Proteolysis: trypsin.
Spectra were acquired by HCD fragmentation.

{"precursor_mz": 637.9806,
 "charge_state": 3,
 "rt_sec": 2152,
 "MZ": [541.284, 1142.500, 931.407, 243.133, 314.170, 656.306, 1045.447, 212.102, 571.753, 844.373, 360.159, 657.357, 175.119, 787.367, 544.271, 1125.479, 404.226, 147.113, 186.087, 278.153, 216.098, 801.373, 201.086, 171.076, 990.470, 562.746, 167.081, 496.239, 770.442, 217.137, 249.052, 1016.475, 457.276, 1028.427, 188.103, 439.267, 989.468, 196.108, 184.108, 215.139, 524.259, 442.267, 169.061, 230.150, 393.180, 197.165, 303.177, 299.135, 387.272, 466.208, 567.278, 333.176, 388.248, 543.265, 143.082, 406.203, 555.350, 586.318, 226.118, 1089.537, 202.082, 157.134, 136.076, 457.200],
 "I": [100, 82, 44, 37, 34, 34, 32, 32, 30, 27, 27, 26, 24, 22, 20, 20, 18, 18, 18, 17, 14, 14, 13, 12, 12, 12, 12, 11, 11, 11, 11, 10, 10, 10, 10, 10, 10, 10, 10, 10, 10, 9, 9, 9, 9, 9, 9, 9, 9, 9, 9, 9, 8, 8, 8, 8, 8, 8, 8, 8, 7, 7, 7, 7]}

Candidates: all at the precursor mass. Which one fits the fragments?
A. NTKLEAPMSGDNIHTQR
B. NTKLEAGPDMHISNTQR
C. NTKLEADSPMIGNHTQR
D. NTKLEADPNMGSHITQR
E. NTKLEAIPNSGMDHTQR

E
b and y ions matched: 8 for A, 7 for B, 8 for C, 7 for D and 16 for E.

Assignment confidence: 99%
Interpreted peaks: 175.119 [y1], 184.108 [int(PN-CO)], 188.103 [a2], 201.086 [int(EA)], 202.082 [int(NS)], 212.102 [int(PN)], 215.139 [int(LE-CO)], 216.098 [b2], 230.150 [int(TK)], 243.133 [int(LE)], 299.135 [int(PNS)], 303.177 [y2], 314.170 [int(LEA)], 404.226 [y3], 439.267 [b4-H2O], 442.267 [int(KLEA)], 457.200 [y8-H2O++], 457.276 [b4], 466.208 [y8++], 524.259 [y4-NH3], 541.284 [y4], 562.746 [y10-H2O++], 571.753 [y10++], 586.318 [b5], 656.306 [y5], 657.357 [b6], 770.442 [b7], 844.373 [y7], 931.407 [y8], 1028.427 [y9-NH3], 1045.447 [y9], 1125.479 [y10-NH3], 1142.500 [y10]